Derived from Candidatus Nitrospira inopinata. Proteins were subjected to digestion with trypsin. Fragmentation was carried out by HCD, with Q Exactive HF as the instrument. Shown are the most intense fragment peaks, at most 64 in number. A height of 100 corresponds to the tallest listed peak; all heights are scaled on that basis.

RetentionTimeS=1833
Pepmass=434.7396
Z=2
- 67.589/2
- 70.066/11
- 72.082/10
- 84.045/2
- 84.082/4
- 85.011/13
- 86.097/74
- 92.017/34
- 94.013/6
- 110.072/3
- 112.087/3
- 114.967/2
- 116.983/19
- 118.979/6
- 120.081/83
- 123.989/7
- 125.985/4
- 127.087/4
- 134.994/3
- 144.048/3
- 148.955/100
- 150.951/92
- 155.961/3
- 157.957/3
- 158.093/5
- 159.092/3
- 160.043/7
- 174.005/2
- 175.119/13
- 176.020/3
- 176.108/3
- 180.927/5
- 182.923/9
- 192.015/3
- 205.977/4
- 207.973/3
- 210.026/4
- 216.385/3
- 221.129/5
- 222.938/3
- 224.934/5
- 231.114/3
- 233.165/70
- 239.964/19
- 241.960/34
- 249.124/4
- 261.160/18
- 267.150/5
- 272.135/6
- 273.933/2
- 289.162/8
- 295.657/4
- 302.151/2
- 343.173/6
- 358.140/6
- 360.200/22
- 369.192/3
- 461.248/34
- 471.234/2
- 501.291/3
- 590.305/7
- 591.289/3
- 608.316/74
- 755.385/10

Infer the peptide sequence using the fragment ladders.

Given a precursor m/z of 434.7396 and a charge of 2+, the neutral mass equals 867.465 Da.

y ladder as read from the C-terminus, with water plus a proton (19.018) as the base:
y1 175.119: +156.101 = R
y? 289.162: +114.043 = a gap consistent with N, or G + G
y? 360.200: +71.038 = A
y? 461.248: +101.048 = T
y? 608.316: +147.068 = F
y? 755.385: +147.069 = F
MH+ minus the last y ion: 113.09 = L/I

Partial sequence: LFFTA[114.043]R. Any L could be I.

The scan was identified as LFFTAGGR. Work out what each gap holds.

GG accounts for the 114.043 gap (calc. 114.043).
Its calculated mass is 867.460 Da, and the precursor gives 867.465.

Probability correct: 0.99
Ions assigned: {"175.12": "y1 +R", "289.16": "y3 +GG", "360.20": "y4 +A", "461.25": "y5 +T", "608.32": "y6 +F", "755.39": "y7 +F", "261.16": "b2 +LF", "158.09": "y1-NH3", "272.14": "y3-NH3", "343.17": "y4-NH3", "590.31": "y6-H2O", "591.29": "y6-NH3", "295.66": "y6-H2O²⁺", "369.19": "y7-H2O²⁺", "233.17": "a2", "221.13": "internal FT-CO", "231.11": "internal FT-H2O", "249.12": "internal FT", "86.10": "L/I immonium", "112.09": "R-NH3 immonium", "120.08": "F immonium"}